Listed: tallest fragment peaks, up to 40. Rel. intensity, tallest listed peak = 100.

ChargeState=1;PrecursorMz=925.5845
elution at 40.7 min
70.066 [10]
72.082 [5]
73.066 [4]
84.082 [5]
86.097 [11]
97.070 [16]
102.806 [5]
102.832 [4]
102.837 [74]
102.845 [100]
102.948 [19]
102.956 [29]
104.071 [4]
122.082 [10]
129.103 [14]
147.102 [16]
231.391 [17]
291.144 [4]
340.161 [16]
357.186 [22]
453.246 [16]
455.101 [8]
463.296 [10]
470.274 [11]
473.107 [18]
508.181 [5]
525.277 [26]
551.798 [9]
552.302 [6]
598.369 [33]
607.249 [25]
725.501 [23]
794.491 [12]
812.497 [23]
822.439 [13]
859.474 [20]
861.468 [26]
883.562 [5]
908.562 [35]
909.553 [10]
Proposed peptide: AERIKPVL 99%
Formula: C42H76N12O11
Calculated monoisotopic mass: 924.5757 Da
Precursor error: +1.7 ppm
Bond coverage: 5 of 7
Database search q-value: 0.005
Measured neutral mass: 924.577 Da
Residues whose order the peaks leave open: A1-E2, P6-V7
Matched peaks: {"immonium P": 70.066, "immonium V": 72.082, "immonium K-NH3": 84.082, "immonium L/I": 86.097, "b(3)": 357.186, "b(4)-NH3": 453.246, "b(4)": 470.274, "b(5)": 598.369, "y(6)": 725.501, "b(7)": 794.491, "prec-NH3": 908.562}

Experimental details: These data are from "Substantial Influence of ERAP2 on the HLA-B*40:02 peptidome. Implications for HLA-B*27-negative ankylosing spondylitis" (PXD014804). Organism(s): Homo sapiens. Sample details: strain: HMy2.C1R transfected with HLA-B*40:02; material: B lymphoblastoid cells; extract: HLA class I-bound peptides (W6/32 immunoaffinity, acid elution). Note that the peptides were measured with no protease digestion. Which instrument and fragmentation? Q Exactive and HCD.